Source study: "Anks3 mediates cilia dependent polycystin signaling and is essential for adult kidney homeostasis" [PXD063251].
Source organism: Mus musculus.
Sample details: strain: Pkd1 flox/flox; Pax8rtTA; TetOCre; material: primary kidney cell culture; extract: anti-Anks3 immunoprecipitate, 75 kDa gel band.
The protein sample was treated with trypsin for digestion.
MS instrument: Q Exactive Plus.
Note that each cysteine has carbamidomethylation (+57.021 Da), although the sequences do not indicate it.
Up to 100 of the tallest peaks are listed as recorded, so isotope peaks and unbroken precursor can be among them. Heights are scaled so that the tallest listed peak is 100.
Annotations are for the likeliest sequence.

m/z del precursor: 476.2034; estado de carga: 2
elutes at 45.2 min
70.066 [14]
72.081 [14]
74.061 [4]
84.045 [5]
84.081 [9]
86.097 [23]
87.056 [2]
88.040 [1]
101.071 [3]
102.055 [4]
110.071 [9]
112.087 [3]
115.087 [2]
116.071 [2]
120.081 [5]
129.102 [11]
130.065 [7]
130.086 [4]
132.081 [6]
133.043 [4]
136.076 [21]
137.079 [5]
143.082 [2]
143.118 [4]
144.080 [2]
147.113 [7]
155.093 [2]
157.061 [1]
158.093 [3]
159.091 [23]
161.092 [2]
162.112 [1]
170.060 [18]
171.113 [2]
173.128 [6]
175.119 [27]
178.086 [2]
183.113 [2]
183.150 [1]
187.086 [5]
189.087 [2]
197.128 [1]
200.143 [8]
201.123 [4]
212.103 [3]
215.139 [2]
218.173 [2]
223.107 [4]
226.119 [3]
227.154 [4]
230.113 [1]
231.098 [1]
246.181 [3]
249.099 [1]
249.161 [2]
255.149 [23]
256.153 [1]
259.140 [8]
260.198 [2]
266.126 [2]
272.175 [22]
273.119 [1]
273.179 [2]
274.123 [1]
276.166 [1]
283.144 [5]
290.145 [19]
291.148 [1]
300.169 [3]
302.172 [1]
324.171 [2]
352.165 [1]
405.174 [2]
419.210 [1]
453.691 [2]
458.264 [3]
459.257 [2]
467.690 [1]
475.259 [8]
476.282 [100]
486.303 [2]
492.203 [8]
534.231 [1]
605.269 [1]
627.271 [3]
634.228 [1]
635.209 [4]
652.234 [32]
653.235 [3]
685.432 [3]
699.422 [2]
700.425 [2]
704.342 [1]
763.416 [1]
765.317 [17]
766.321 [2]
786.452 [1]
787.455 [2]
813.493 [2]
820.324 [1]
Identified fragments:
  175.119 y1 +R
  290.145 y2 +D
  405.174 y3 +D
  492.203 y4 +S
  652.234 y5 +C
  765.317 y6 +L
  300.169 b2 +WL
  158.093 y1-NH3
  273.119 y2-NH3
  634.228 y5-H2O
  635.209 y5-NH3
  272.175 a2
  467.690 prec-NH3++
  86.097 L/I immonium
  88.040 D immonium
  112.087 R-NH3 immonium
  133.043 C(cam) immonium
  159.091 W immonium
  273.179 a2 isotope
  291.148 y2 isotope
  653.235 y5 isotope
  766.321 y6 isotope
Likeliest peptide: WLCSDDR, 0.99
Theoretical neutral mass: 950.3916 Da | Matched intensity: 33% | Cleavages seen: 6 of 6 | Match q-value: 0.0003 | Source protein: Protein Shroom2 (Shroom2, A2ALU4) | Species: Mus musculus | Residues whose order the peaks leave open: none